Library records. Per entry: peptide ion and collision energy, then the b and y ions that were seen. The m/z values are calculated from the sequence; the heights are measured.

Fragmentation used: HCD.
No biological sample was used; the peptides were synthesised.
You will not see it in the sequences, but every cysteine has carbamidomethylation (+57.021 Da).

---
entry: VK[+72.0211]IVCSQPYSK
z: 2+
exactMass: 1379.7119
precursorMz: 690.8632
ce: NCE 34
mz: [300.192, 494.261, 413.276, 234.145, 709.352, 147.113, 512.344, 397.208]
abundance: [1.00, 0.94, 0.34, 0.18, 0.15, 0.13, 0.04, 0.03]
ion: ["b2", "y4", "b3", "y2", "y6", "y1", "b4", "y3"]

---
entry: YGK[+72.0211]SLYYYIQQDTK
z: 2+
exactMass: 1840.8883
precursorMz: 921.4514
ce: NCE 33
mz: [421.208, 1058.515, 1221.579, 895.452, 619.305, 732.389, 491.246, 1421.695, 248.160, 1334.663, 474.229, 363.187, 508.240, 147.113, 221.092, 621.324, 1223.598, 784.388, 947.451]
abundance: [1.00, 0.71, 0.69, 0.59, 0.44, 0.43, 0.39, 0.35, 0.29, 0.21, 0.17, 0.16, 0.15, 0.14, 0.08, 0.08, 0.05, 0.04, 0.03]
ion: ["b3", "y8", "y9", "y7", "y5", "y6", "y4", "y11", "y2", "y10", "b7++", "y3", "b4", "y1", "b2", "b5", "b9", "b6", "b7"]

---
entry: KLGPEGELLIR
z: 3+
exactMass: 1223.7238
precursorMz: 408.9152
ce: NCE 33
mz: [401.287, 175.119, 288.203, 514.371, 711.367, 700.435, 299.208, 582.325, 396.261, 643.414, 525.303, 824.451, 242.186, 829.478, 201.147, 257.689]
abundance: [1.00, 0.66, 0.64, 0.63, 0.21, 0.19, 0.15, 0.14, 0.08, 0.08, 0.07, 0.06, 0.05, 0.03, 0.03, 0.03]
ion: ["y3", "y1", "y2", "y4", "b7", "y6", "b3", "b6", "b4", "y5", "b5", "b8", "b2", "y7", "y3++", "y4++"]

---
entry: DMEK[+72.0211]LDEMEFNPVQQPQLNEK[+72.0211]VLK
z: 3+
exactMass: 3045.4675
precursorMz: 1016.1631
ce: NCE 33
mz: [1140.662, 576.233, 147.113, 802.467, 689.317, 1396.779, 570.835, 260.197, 933.387, 376.117, 915.551, 1193.470, 247.075, 1268.721, 559.381, 804.344, 1592.901, 359.265]
abundance: [1.00, 0.26, 0.20, 0.18, 0.17, 0.17, 0.16, 0.14, 0.12, 0.12, 0.10, 0.10, 0.10, 0.09, 0.08, 0.08, 0.06, 0.05]
ion: ["y9", "b4", "y1", "y6", "b5", "y11", "y9++", "y2", "b7", "b3", "y7", "b9", "b2", "y10", "y4", "b6", "y13", "y3"]

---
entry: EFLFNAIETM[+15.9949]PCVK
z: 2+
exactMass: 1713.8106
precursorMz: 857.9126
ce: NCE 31
mz: [277.118, 390.202, 147.113, 503.265, 1065.525, 722.351, 651.314, 1585.775, 246.181, 835.435, 793.391, 406.212, 440.699, 1309.613, 719.857, 537.271, 1325.623]
abundance: [1.00, 0.41, 0.17, 0.15, 0.11, 0.07, 0.06, 0.05, 0.04, 0.04, 0.03, 0.02, 0.02, 0.02, 0.01, 0.01, 0.01]
ion: ["b2", "b3", "y1", "y4", "b9", "b6", "b5", "y13", "y2", "b7", "y13++", "y3", "y7++", "b11", "y12++", "b4", "y11"]

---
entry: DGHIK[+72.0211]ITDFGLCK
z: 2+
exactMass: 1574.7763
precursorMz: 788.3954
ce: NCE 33
mz: [310.115, 623.315, 423.199, 147.113, 736.399, 477.249, 1156.563, 1269.647]
abundance: [1.00, 0.42, 0.24, 0.18, 0.12, 0.11, 0.09, 0.04]
ion: ["b3", "b5", "b4", "y1", "b6", "y4", "b10", "b11"]